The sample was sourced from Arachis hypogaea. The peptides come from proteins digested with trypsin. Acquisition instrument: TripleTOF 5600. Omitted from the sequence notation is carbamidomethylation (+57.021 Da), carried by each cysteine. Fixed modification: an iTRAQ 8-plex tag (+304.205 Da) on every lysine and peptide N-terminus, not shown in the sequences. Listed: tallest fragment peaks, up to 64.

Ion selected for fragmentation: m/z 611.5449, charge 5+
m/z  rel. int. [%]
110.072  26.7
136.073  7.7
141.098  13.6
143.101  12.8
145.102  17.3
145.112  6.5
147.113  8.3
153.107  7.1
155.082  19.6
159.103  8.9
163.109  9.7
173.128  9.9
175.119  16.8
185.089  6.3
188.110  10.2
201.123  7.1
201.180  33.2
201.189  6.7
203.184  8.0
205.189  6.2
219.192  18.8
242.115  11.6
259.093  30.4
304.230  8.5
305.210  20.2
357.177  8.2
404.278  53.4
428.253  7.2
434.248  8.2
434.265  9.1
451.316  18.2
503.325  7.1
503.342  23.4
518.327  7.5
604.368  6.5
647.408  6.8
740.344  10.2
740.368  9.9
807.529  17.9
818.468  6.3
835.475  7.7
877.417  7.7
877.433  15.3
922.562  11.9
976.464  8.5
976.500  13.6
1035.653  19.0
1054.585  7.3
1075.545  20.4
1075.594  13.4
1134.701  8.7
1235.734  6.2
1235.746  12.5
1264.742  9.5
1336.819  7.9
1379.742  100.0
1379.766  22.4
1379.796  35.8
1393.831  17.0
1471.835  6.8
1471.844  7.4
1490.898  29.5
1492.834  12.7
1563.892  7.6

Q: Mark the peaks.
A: {"y1": 175.12, "y4": 807.53, "y5": 922.56, "y6": 1035.65, "y6^2": 518.33, "y7": 1134.70, "y8": 1235.75, "y9": 1336.82, "y10": 1393.83, "y11": 1490.90, "b1": 404.28, "b2": 503.34, "b6": 1054.59, "b8": 1264.74, "b9": 1379.77, "b10": 1492.83, "b11": 1563.89, "int(PGTT)": 357.18, "Imm-H": 110.07}

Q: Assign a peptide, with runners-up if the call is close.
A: VVHEREPLDIAPGTTVIDSLKR [0.99]

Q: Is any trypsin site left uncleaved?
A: Missed after R5 and K21; count 2.

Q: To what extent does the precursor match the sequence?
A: theoretical_mz=611.5572; error=-20.1 ppm.

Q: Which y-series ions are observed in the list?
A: y1, y4, y5, y6, y7, y8, y9, y10 and y11.

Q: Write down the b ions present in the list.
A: b1, b2, b6, b8, b9, b10 and b11.